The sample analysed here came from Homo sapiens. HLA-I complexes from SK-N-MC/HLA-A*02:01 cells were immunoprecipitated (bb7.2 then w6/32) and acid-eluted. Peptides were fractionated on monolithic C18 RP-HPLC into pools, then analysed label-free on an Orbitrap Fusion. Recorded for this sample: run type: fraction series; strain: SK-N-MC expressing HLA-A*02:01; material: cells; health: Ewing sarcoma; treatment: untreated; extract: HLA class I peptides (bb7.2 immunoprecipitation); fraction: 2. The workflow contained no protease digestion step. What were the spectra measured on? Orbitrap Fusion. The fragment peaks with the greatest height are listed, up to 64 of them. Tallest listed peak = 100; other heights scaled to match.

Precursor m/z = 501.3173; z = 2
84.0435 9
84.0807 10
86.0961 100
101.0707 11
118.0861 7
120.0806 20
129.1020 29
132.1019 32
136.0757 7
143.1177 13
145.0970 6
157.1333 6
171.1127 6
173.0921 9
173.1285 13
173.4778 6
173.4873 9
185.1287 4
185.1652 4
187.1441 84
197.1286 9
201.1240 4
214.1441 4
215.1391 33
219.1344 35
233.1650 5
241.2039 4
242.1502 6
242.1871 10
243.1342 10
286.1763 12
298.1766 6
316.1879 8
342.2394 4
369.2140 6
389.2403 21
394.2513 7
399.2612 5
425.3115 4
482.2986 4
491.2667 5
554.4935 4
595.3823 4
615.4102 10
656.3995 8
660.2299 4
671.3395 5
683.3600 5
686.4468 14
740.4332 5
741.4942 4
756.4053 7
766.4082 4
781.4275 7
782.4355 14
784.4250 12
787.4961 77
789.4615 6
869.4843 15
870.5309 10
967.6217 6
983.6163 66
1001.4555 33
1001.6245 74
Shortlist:
#1 TLTAIIKEI | firm, 99%
PTMs: none | Theoretical neutral mass: 1000.6168 Da | Explained intensity: 59% | Bonds covered: 6 of 8 | From protein: Protein Lines homolog 1 (LINS1, Q8NG48) | Residues: 193-201 | Neutral mass: 1000.620 Da | Order not shown by the fragments: T1-L2
Peaks accounted for:
ion	m/z
y1	132.1019
y3	389.2403
y5	615.4102
y6	686.4468
y7	787.4961
y7(2+)	394.2513
b2	215.1391
b3	316.1879
b7	741.4942
b8	870.5309
y2-18	243.1342
b2-18	197.1286
b3-18	298.1766
b4-18	369.2140
b5-18	482.2986
b6-18	595.3823
a2	187.1441
p	1001.6245
int. TA-28	145.0970
int. AI-28	157.1333
int. TA	173.0921
int. AI	185.1287
int. IK	242.1871
int. LTA	286.1763
int. LTAI	399.2612
imm E-18	84.0435
imm K-17	84.0807
imm L/I	86.0961